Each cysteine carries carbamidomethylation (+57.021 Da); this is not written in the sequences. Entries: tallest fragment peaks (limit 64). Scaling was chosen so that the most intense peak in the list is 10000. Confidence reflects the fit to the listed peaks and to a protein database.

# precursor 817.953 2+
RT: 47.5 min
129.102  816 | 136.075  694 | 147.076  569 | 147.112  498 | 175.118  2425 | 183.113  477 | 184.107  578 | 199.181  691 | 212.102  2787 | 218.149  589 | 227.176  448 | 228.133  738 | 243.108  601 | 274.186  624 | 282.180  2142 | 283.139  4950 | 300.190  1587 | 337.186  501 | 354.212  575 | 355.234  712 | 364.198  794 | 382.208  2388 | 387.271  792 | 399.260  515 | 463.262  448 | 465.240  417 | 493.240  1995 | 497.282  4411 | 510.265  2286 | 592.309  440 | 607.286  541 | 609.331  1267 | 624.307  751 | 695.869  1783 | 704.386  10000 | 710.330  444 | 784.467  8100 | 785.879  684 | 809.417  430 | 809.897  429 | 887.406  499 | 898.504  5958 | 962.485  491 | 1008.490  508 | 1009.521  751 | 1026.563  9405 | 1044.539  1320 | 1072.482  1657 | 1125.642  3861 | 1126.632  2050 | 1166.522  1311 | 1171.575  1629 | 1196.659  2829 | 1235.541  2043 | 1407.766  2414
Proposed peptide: LNPNAVQNPNSVIVR (confident, 99%)
Intensity explained: 68%
Protein match: RNA transcription, translation and transport factor protein (100120630, A0A7M7G5L8)
Observed mass: 1633.891 Da
Peak assignments: 175.118 = y1, 274.186 = y2, 387.271 = y3, 784.467 = y7, 898.504 = y8, 1026.563 = y9, 1125.642 = y10, 1196.659 = y11, 1407.766 = y13, 704.386 = y13^2, 228.133 = b2, 510.265 = b5, 609.331 = b6, 695.869 = y13-NH3^2, 493.240 = b5-NH3, 592.309 = b6-NH3, 184.107 = int(NP-CO), 212.102 = int(NP), 243.108 = int(QN), 283.139 = int(PNA), 382.208 = int(PNAV), 624.307 = int(PNAVQN)
Probably mixed in: VSLVYGQM[+15.9949]NEPPGAR (2+, m/z 817.40): 300.190 = b3, 399.260 = b4, 497.282 = y5, 887.406 = y8, 1072.482 = y10, 1235.541 = y11

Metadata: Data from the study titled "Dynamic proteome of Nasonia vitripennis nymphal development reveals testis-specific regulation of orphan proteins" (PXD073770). The sample was obtained from Nasonia vitripennis. The peptides come from proteins digested with trypsin. The experiment used Q Exactive HF as its mass spectrometer.